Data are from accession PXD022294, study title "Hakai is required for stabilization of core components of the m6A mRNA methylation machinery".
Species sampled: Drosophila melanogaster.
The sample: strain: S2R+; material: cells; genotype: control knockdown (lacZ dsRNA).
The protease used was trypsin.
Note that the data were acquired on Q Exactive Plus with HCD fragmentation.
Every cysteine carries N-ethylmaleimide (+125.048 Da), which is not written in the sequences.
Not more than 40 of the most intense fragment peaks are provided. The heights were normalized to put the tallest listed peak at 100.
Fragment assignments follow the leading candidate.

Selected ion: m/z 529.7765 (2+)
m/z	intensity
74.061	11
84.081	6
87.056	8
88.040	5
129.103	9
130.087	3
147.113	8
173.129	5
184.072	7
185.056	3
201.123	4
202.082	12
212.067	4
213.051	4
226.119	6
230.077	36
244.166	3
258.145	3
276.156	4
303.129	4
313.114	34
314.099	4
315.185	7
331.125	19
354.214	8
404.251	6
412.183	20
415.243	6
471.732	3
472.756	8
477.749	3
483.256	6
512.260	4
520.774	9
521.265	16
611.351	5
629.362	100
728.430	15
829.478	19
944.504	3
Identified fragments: {"imm(T)": 74.061, "imm(K-NH3)": 84.081, "a1": 87.056, "imm(D)": 88.040, "y1-H2O": 129.103, "y1-NH3": 130.087, "y1": 147.113, "int. TV-CO": 173.129, "int. TV": 201.123, "a2": 202.082, "b2-H2O": 212.067, "b2-NH3": 213.051, "int. PQ": 226.119, "b2": 230.077, "y2-H2O": 258.145, "y2": 276.156, "a3": 303.129, "b3-H2O": 313.114, "b3-NH3": 314.099, "y5++": 315.185, "b3": 331.125, "int. PQK": 354.214, "y3": 404.251, "b4-H2O": 412.183, "y7++": 415.243, "y8++": 472.756, "int. PQKE": 483.256, "precursor-H2O++": 520.774, "precursor-NH3++": 521.265, "y5-H2O": 611.351, "y5": 629.362, "y6": 728.430, "y7": 829.478, "y8": 944.504}
Peptide: NDTVPQKEK - 99%
Precursor mass error: -1.8 ppm
Cleavages seen: 7 of 8
Neutral mass: 1057.538 Da